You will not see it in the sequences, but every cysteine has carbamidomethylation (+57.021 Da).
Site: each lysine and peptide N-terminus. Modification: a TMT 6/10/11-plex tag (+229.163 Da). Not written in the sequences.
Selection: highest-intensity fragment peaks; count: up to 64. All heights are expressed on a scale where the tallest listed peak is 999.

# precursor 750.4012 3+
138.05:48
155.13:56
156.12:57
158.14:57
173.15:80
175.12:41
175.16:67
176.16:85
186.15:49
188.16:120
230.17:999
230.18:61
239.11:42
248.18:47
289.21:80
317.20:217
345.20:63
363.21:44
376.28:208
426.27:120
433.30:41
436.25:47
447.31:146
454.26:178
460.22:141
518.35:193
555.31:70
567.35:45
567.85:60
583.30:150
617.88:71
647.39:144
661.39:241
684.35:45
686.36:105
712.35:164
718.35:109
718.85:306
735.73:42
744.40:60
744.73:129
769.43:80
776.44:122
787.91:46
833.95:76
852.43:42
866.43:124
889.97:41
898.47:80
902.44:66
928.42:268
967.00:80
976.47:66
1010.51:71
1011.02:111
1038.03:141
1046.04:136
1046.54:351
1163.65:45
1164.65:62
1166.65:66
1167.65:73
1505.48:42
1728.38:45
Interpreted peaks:
ion	m/z
y1	376.28
y2	447.31
y3	518.35
y4	647.39
y5	776.44
y6++	567.35
y7++	617.88
y8++	661.39
y10++	769.43
y11++	833.95
y12++	898.47
y13++	967.00
b1	317.20
b2	454.26
b3	583.30
b4	712.35
b6	928.42
b11++	866.43
b2-H2O	436.25
a1	289.21
a2	426.27
a3	555.31
a4	684.35
precursor-H2O+++	744.40
precursor-NH3+++	744.73
tag ion	230.17
y6++ isotope	567.85
Candidates:
- SHEETDSTKEEAAK (firm)
PTMs: only the fixed ones
Formula: C86[13C]12H160N21[15N]3O35
Calculated mass: 2248.1792 Da
Share of listed intensity explained: 58%
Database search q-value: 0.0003
Protein's organism: Rattus norvegicus
Measured neutral mass: 2248.182 Da
Stretches of unproven order: T5-D6

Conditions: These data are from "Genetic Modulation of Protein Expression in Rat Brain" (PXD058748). Organism of origin: Rattus norvegicus. Experimental condition: material: whole brain. Digest: trypsin. Spectra were acquired by HCD fragmentation; the instrument was Orbitrap Fusion.